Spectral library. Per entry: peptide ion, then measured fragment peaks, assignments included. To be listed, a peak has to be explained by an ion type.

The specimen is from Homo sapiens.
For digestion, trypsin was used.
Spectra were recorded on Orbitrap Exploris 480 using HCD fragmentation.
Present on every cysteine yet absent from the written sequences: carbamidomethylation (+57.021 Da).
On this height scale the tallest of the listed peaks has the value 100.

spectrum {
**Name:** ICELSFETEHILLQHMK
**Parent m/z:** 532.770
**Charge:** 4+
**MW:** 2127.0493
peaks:
120.081[100%] immonium F
129.103[19%] y1-H2O
133.044[7%] immonium C(cam)
147.114[7%] y1
207.114[19%] int(SF-CO)
223.156[8%] int(HI-CO)
235.110[8%] int(SF)
251.152[10%] int(HI)
262.086[20%] int(CE-CO)
269.107[10%] int(HM)
274.123[20%] b2
278.154[23%] y2
290.082[39%] int(CE)
368.159[7%] int(TEH)
403.166[34%] b3
415.215[22%] y3
510.299[17%] y8 2+
516.244[9%] b4
525.258[6%] y4-H2O
526.252[8%] y4-NH3
543.275[12%] y4
625.340[21%] y10 2+
656.362[17%] y5
680.869[8%] y11-H2O 2+
689.864[14%] y11 2+
690.367[15%] y11 2+ iso1
754.882[6%] y12-NH3 2+
763.399[11%] y12 2+
769.438[33%] y6
798.408[8%] y13-NH3 2+
806.914[17%] y13 2+
863.460[6%] y14 2+
863.958[7%] y14 2+ iso1
882.525[18%] y7
1019.586[15%] y8
}
How sure: 0.99

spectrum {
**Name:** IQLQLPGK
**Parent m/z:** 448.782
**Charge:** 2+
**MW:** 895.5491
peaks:
129.103[17%] y1-H2O
147.113[15%] y1
204.136[8%] y2
225.125[18%] b2-NH3
242.151[49%] b2
301.189[100%] y3
414.272[16%] y4
542.330[12%] y5
655.420[32%] y6
}
How sure: 0.99

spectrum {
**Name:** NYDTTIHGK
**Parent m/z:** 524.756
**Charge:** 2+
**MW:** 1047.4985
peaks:
129.103[10%] y1-H2O
130.087[3%] y1-NH3
136.076[78%] immonium Y
147.114[4%] y1
195.089[11%] int(HG)
204.135[23%] y2
223.156[14%] int(IH-CO)
250.120[100%] a2
251.151[22%] int(IH)
261.087[14%] b2-NH3
278.114[12%] b2
279.099[6%] int(YD)
300.121[6%] int(DTT-H2O)
318.130[3%] int(DTT)
323.183[11%] y3-H2O
341.194[62%] y3
352.199[3%] int(TIH)
376.116[5%] b3-NH3
393.143[4%] b3
453.246[5%] int(TTIH)
454.281[11%] y4
458.730[3%] y8-H2O 2+
467.737[4%] y8 2+
555.326[13%] y5
638.368[4%] y6-H2O
656.375[35%] y6
753.392[14%] y7-H2O
771.403[71%] y7
934.466[10%] y8
}
How sure: 0.99

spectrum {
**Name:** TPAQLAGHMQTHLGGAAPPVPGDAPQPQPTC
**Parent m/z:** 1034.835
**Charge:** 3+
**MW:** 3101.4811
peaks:
171.114[8%] a2
179.049[21%] y1
198.125[5%] int(PQ-CO)
199.109[14%] b2
226.120[35%] int(PQ)
270.109[4%] int(PGD)
280.098[18%] y2
294.182[17%] int(PPV)
297.157[4%] int(PAQ)
341.147[10%] int(PGDA)
359.142[8%] y3-H2O
377.150[100%] y3
398.207[3%] b4
424.222[4%] int(PQPT)
451.230[7%] int(PQPQ)
563.285[11%] int(PPVPGD)
566.259[20%] int(PGDAPQ)
585.239[6%] y5-NH3
602.262[39%] y5
637.315[4%] b12 2+
693.856[4%] b13 2+
750.879[7%] b15 2+
786.397[10%] b16 2+
821.911[18%] b17 2+
827.379[9%] y7
870.453[4%] b18 2+
898.417[3%] y8
968.497[14%] b20 2+
968.999[19%] b20 2+ iso1
1103.047[4%] b23 2+
1138.574[6%] b24 2+
1167.518[13%] y11
1251.131[5%] b26 2+
1273.633[3%] b12
1386.688[3%] b13
1460.705[5%] y14
1571.790[6%] b16
1642.816[29%] b17
1935.979[6%] b20
}
How sure: 0.99